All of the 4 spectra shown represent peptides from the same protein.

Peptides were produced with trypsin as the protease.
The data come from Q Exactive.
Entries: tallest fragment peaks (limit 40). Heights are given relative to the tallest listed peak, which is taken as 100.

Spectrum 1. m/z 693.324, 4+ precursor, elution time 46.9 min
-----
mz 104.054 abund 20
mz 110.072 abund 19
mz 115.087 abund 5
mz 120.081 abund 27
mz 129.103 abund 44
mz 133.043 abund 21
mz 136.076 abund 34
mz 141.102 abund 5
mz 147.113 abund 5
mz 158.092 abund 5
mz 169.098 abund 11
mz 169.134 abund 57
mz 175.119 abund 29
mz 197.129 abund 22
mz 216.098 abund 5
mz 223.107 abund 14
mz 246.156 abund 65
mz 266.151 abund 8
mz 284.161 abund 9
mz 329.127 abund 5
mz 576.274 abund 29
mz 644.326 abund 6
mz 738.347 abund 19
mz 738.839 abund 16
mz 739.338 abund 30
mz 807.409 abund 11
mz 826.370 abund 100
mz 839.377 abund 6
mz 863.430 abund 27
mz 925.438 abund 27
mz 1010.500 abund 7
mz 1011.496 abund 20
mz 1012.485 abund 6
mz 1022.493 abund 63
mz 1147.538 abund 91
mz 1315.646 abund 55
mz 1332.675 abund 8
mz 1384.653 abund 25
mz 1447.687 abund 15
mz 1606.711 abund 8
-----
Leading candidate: KLYDYVHNNPAC(cam)MAAPVSYTNDAR (secure)
What each peak is:
- 104.054: M immonium
- 110.072: H immonium
- 133.043: C(cam) immonium
- 136.076: Y immonium
- 141.102: internal PA-CO
- 158.092: y_1-NH3
- 169.098: internal PA
- 169.134: internal PV-CO
- 175.119: y_1
- 197.129: internal PV
- 216.098: internal TN
- 246.156: y_2
- 266.151: internal PVS-H2O
- 284.161: internal PVS
- 329.127: internal PAC(cam)
- 576.274: y_5
- 738.347: b_12^2
- 739.338: y_6
- 826.370: y_7
- 839.377: b_14^2
- 925.438: y_8
- 1022.493: y_9
- 1315.646: b_11
- 1606.711: b_13

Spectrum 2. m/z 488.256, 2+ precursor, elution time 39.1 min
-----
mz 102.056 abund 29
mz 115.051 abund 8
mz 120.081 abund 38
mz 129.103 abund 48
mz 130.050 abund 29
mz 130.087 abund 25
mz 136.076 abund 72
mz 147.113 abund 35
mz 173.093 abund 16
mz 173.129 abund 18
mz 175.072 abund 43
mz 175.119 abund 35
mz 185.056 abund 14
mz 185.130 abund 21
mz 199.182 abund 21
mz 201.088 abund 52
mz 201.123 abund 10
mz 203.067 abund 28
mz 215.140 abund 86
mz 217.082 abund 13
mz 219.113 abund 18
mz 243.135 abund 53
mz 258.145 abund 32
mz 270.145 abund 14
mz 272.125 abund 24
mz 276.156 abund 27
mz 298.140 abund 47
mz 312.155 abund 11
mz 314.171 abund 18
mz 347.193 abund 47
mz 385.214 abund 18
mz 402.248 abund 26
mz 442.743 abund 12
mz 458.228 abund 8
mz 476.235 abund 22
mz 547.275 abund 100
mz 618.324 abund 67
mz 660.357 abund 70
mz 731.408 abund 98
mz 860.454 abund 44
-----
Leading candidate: DSLIAEAEK (secure)
What each peak is:
- 102.056: E immonium
- 129.103: y_1-H2O
- 130.087: y_1-NH3
- 147.113: y_1
- 175.072: a_2
- 185.056: b_2-H2O
- 203.067: b_2
- 258.145: y_2-H2O
- 272.125: internal AEA
- 276.156: y_2
- 298.140: b_3-H2O
- 314.171: internal IAE
- 347.193: y_3
- 458.228: y_4-H2O
- 476.235: y_4
- 547.275: y_5
- 660.357: y_6

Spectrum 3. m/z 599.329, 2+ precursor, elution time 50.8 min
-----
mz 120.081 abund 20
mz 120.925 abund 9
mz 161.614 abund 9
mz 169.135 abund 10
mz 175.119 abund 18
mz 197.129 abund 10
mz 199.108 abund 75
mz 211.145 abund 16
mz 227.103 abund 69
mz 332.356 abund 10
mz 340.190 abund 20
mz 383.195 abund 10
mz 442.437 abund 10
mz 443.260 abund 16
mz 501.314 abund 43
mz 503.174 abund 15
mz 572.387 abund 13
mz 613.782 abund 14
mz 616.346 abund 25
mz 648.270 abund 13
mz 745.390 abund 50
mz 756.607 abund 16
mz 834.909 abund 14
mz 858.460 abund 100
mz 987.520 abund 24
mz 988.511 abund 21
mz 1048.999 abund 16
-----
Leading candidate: LPELEDVNIR (secure)
What each peak is:
- 175.119: y_1
- 199.108: internal PE-CO
- 211.145: b_2
- 227.103: internal PE
- 340.190: b_3
- 501.314: y_4
- 616.346: y_5
- 745.390: y_6
- 858.460: y_7
- 987.520: y_8

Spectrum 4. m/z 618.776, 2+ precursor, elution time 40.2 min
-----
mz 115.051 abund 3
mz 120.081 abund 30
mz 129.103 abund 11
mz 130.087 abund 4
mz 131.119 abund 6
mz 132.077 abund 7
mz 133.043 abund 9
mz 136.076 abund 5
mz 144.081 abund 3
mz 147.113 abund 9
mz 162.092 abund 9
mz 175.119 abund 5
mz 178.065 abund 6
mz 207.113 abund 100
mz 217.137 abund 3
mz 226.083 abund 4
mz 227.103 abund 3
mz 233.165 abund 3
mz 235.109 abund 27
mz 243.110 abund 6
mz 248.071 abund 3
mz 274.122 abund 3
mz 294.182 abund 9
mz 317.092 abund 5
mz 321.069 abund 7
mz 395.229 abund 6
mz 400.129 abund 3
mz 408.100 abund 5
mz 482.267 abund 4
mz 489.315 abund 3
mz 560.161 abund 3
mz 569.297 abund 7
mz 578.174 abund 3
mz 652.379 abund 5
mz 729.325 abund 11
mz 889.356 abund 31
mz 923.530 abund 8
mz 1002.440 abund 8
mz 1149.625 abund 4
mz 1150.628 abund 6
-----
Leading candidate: SFIC(cam)C(cam)SSTFK (secure)
What each peak is:
- 120.081: F immonium
- 129.103: y_1-H2O
- 130.087: y_1-NH3
- 133.043: C(cam) immonium
- 147.113: y_1
- 207.113: a_2
- 235.109: b_2
- 248.071: internal C(cam)S
- 274.122: internal IC(cam)
- 294.182: y_2
- 321.069: internal C(cam)C(cam)
- 395.229: y_3
- 408.100: internal C(cam)C(cam)S
- 482.267: y_4
- 569.297: y_5
- 729.325: y_6
- 889.356: y_7
- 1002.440: y_8
Looks chimeric with: NQMITNPEGTIYSVKR (3+), giving y_1 175.119, b_2 243.110, y_4 489.315, y_5 652.379, y_8 923.530, y_10 1149.625

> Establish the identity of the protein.
Butyryl-CoA:acetate CoA-transferase (HMPREF9195_00256, A0AA87TFH0, Treponema medium).

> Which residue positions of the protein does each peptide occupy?
LPELEDVNIR (47-56), KLYDYVHNNPACMAAPVSYTNDAR (282-305), SFICCSSTFK (359-368), DSLIAEAEK (429-437).

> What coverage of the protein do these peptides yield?
That is 53 of 448 residues, so 12%.